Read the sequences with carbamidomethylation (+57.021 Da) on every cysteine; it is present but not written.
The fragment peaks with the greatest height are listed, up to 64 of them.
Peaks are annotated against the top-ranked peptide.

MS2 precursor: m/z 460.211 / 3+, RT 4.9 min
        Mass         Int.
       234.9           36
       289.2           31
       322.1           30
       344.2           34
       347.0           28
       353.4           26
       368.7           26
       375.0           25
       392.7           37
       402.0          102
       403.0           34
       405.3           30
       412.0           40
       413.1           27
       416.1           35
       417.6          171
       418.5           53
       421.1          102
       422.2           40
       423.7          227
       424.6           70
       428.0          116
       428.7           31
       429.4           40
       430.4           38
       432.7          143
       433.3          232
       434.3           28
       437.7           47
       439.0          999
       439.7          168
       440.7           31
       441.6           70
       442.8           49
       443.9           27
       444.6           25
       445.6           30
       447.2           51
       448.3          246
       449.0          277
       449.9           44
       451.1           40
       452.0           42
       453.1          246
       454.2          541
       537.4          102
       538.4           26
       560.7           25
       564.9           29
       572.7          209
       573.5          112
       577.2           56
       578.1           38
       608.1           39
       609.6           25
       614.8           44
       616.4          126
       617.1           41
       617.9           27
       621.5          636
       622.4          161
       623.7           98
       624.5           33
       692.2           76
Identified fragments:
y3+ +CNK	421.1
y5+ +GV	577.2
y6+ +D	692.2
y9++ +RPQ	537.4
y10++ +A	572.7
y11++ +S	616.4
b2+ +M(ox)S	234.9
b7++ or y7-H2O++	402.0
precursor-H2O+++	454.2
y3+ isotope	422.2
Hits: {"M(ox)SARPQDGVCNK": "98%"}
Modified residues: oxidation on M1
Elemental formula: C53H91N19O20S2
Theoretical neutral mass: 1377.6129 Da
Share of listed intensity explained: 21%
Backbone bonds with an ion: 6 of 11
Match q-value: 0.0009
Protein: 2-methyl-1,2-propanediol dehydrogenase (mpdB, A0A2P4RMC6)
Location: 461-472
Observed mass: 1377.611 Da

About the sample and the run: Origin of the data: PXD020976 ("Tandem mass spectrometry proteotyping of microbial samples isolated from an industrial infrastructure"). The proteins had been digested by trypsin. Acquisition instrument: LTQ Orbitrap. MS2 resolution: low (0.5 m/z tolerance).